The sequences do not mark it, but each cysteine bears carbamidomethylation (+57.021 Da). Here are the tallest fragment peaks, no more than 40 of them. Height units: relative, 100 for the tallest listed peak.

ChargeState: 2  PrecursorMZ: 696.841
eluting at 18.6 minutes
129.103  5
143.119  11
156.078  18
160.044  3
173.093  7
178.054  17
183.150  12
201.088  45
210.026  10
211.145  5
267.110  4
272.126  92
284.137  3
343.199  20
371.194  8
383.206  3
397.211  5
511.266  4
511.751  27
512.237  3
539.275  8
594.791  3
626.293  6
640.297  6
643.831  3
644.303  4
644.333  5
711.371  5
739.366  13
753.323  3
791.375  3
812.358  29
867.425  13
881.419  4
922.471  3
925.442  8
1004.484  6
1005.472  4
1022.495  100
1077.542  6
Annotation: 156.078 [y1] | 173.093 [a2] | 183.150 [internal-PI-CO] | 201.088 [b2] | 211.145 [internal-PI] | 267.110 [y2-NH3] | 272.126 [b3] | 284.137 [y2] | 343.199 [a4] | 371.194 [b4] | 383.206 [y3] | 397.211 [internal-EAVP] | 511.266 [y4] | 511.751 [y9++] | 512.237 [internal-PIGED] | 626.293 [y5] | 640.297 [internal-PIGEDQ] | 812.358 [y7] | 925.442 [y8] | 1004.484 [y9-H2O] | 1005.472 [y9-NH3] | 1022.495 [y9]
Assignment: AEAVPIGEDQVQH (99%)
Mods: none
Theoretical neutral mass: 1391.6681 Da
Intensity explained: 78%
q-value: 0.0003
Neutral mass: 1391.667 Da
Peptide ends: one end was not made by the enzyme
Order taken from the database: A1-E2, G7-E8

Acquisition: The sample material stems from Candidatus Kuenenia stuttgartensis. Sample details: run type: fraction series; strain: CSTR1; material: cell extract; extract: size exclusion fraction F17 (0.5 mL); fraction: F17. The proteins were cleaved with trypsin. Spectra from Orbitrap Fusion, fragmentation method HCD.